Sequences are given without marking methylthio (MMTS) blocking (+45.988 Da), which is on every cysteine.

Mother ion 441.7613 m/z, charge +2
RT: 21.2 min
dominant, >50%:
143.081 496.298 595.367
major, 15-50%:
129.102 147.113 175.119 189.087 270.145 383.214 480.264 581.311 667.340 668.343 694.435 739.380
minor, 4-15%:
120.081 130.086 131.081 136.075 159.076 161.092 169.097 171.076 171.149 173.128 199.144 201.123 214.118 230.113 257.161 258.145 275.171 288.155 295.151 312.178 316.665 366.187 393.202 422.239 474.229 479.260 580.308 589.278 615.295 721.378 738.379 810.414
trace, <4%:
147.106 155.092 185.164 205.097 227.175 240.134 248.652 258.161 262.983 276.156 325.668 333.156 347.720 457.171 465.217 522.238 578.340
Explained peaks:
y1 175.12
y2 312.18
y3 383.21
y4 496.30
y4^2 248.65
y5 595.37
y6 694.44
y6^2 347.72
b2 189.09
b3 288.16
y2-NH3 295.15
y3-NH3 366.19
y5-NH3 578.34
b2-H2O 171.08
b3-H2O 270.15
a2 161.09
Best candidate: STVVIAHR 0.99
Molecular formula: C38H67N13O11
Monoisotopic mass: 881.5083 Da
Explained intensity: 34%
Cleavages seen: 6 of 7
Measured neutral mass: 881.508 Da
Probable second peptide in the scan: AAASTGFQK/2 at m/z 440.73, with b2 143.08, y1 147.11, b3 214.12, y2 275.17, y3 422.24, y4 479.26, y5 580.31, y6 667.34, y7 738.38

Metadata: Sample species: Marchantia polymorpha. Protease used: trypsin. Fragment spectra were generated by HCD and measured on Orbitrap Exploris 480.